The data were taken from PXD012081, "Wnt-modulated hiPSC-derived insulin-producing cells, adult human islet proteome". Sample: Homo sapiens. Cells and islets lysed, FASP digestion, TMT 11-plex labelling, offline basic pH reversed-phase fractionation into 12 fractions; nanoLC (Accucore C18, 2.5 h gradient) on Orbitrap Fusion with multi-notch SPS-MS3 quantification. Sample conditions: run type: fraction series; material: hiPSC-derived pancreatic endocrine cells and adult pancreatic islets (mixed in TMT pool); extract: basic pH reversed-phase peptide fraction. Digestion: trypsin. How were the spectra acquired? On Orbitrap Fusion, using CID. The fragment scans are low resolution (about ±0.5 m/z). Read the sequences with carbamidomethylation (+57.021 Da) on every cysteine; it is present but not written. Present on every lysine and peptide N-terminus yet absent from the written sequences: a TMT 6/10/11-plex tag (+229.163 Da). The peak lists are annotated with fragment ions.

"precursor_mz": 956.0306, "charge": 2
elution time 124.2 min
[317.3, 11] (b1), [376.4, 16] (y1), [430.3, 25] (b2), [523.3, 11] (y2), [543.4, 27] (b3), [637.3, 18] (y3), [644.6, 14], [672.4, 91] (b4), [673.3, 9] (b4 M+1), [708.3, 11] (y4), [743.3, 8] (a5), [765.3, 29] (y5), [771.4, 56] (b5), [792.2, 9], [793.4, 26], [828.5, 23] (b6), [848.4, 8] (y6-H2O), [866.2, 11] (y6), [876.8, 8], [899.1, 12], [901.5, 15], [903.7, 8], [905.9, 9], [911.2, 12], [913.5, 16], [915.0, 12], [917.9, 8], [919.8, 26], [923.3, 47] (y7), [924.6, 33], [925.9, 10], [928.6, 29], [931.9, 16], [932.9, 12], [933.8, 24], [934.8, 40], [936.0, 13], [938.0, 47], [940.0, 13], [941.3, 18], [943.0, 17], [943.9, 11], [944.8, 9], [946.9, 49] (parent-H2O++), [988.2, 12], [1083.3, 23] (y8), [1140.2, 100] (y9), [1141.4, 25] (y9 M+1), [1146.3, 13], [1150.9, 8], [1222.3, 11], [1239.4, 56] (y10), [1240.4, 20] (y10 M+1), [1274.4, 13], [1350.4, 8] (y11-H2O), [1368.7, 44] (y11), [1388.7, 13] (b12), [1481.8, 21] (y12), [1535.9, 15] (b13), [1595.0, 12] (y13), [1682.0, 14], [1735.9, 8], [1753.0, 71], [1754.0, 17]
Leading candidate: SLLEVGCGTGANFK
Match probability: 90%
Modified residues: only the fixed ones
Precursor error: +6.8 ppm
Explained intensity: 55%
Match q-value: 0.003
Measured neutral mass: 1910.047 Da